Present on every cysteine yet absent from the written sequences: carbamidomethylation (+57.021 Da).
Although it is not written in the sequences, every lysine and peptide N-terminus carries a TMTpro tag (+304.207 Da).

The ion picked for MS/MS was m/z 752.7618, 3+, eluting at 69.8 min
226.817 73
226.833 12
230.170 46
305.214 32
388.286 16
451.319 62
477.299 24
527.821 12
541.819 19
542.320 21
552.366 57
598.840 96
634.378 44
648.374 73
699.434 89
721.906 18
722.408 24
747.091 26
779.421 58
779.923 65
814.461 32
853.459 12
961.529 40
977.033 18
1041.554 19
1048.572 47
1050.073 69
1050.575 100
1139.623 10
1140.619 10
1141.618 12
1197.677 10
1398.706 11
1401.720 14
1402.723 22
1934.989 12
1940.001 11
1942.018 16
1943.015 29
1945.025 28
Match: SKEENVFDFTK (99%)
Error: +0.7 ppm; Matched intensity: 53%; Protein match: DNA polymerase III subunit delta (Bd1464, Q6MN02); Residues: 207-217; Protein's organism: Bdellovibrio bacteriovorus; Measured neutral mass: 2255.264 Da; Residues the ladder does not order: S1-E3
Ion assignments:
whole tag: 305.214
y1: 451.319
b3²⁺: 477.299
b4²⁺: 541.819
b4²⁺ M+1: 542.320
y2: 552.366
b5²⁺: 598.840
b6²⁺: 648.374
y3: 699.434
b7²⁺: 721.906
b7²⁺ M+1: 722.408
prec-NH3³⁺: 747.091
b8²⁺: 779.421
b8²⁺ M+1: 779.923
y4: 814.461
y5: 961.529

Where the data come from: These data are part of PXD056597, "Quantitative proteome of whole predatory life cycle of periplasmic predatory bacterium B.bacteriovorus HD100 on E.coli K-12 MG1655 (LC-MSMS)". The specimen is from Bdellovibrio bacteriovorus HD100. Experimental condition: strain: HD100 and K-12 MG1655; material: cell pellet; genotype: wild type; medium: Ca/HEPES buffer. Cleavage enzyme: trypsin. MS/MS acquired on Orbitrap Fusion Lumos.